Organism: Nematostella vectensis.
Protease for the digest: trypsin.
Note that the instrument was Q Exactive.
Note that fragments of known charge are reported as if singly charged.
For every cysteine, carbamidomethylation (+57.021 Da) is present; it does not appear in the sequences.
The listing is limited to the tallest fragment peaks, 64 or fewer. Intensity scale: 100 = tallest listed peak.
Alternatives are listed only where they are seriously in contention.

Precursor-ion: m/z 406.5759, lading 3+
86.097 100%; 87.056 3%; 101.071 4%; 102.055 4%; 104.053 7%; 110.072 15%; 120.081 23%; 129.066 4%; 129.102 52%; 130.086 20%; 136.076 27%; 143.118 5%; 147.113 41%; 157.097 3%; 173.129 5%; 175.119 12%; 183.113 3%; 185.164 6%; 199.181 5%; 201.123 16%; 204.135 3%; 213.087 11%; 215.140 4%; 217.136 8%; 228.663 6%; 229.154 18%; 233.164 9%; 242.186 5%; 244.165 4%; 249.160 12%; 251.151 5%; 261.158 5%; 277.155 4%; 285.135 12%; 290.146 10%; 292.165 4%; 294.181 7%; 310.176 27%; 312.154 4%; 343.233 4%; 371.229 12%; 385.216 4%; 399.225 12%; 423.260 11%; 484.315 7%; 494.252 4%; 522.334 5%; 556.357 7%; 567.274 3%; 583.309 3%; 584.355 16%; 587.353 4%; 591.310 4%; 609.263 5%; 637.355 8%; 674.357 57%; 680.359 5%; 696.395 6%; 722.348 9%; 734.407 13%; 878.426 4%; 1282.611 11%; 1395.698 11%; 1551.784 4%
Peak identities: y1 +K 147.113, y2 +Y 310.176, y3 +I 423.260, y5 +DV 637.355, y6 +P 734.407, b2 +IK 242.186, b3 +E 371.229, b4 +I 484.315, b6 +PD 696.395, y1-18 129.102, y1-17 130.086, y2-18 292.165, a3 343.233, int(PDV) 312.154, Imm-L/I 86.097, Imm-E 102.055, Imm-Y 136.076
Putative IDs:
#1 IKEIPDVIYK, 99%
Modifications: none | Calculated mass: 1216.7067 Da | Intensity explained: 46% | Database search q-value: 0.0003 | Source protein: Leucine-rich repeat protein soc-2 homolog (v1g189306, A7SFP1) | Protein positions: 167-176 | Organism: Nematostella vectensis | Observed mass: 1216.706 Da | Order not fixed by the main ion series: I1-K2